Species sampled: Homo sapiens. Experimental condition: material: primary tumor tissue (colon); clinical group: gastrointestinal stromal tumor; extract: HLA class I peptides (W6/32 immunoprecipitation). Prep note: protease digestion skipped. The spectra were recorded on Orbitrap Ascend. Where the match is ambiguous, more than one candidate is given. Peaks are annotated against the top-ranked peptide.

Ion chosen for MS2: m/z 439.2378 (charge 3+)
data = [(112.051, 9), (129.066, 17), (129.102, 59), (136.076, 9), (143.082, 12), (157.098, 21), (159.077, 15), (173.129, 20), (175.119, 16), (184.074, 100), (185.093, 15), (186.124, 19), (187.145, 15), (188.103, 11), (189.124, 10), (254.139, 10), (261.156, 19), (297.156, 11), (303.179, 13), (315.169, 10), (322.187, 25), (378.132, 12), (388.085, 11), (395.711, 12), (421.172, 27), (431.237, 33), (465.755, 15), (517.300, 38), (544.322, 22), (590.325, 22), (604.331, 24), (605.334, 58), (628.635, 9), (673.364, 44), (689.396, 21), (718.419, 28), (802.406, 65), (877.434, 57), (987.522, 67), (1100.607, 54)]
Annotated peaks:
ion	m/z
y1 +R	175.119
y2 +Q	303.179
y3 +Q	431.237
y4 +I	544.322
y5 +E	673.364
y6 +E	802.406
y7++ +K	465.755
y8 +G	987.522
y9 +I	1100.607
a2	188.103
internal GKE-H2O	297.156
internal GKE	315.169
Peptide matches:
- NTIGKEEIQQR - 0.99
PTMs: none; Monoisotopic mass: 1314.6892 Da; Error: +1.8 ppm; Bonds covered: 9 of 10; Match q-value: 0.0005; Measured neutral mass: 1314.692 Da; Order not fixed by the main ion series: N1-T2